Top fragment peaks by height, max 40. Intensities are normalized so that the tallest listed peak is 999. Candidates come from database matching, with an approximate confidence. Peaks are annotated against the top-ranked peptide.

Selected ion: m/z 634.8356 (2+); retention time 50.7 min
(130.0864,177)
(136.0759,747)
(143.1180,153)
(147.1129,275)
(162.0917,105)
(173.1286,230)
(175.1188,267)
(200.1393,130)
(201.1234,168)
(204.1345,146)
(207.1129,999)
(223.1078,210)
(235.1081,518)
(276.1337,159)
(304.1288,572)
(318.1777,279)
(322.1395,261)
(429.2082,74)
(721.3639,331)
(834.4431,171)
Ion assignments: y1 = 147.1129 | y2 = 204.1345 | y3 = 318.1777 | y7 = 721.3639 | y8 = 834.4431 | b2 = 235.1081 | b3 = 322.1395 | y1-NH3 = 130.0864 | y4-NH3 = 429.2082 | b3-H2O = 304.1288 | a2 = 207.1129 | internal-SL-CO = 173.1286 | internal-SL = 201.1234 | internal-FQ = 276.1337
Matches: {"SFSLIGAFQNGK": 0.99}
Modified residues: none
Molecular formula: C58H89N15O17
Calculated mass: 1267.6561 Da
Precursor error: +0.4 ppm
Cleavages seen: 7 of 11
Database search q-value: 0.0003
Neutral mass: 1267.657 Da
Residues the ladder does not order: S1-F2, G6-Q9

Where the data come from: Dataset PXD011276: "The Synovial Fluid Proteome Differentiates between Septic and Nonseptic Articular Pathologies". Organism: Equus caballus. Conditions of this sample: material: synovial fluid; health: healthy; collection: post mortem, abattoir; extract: ProteoMiner low-abundance protein enrichment, on-bead tryptic digest. Protease for the digest: trypsin. Measurements were performed with Q Exactive as the instrument.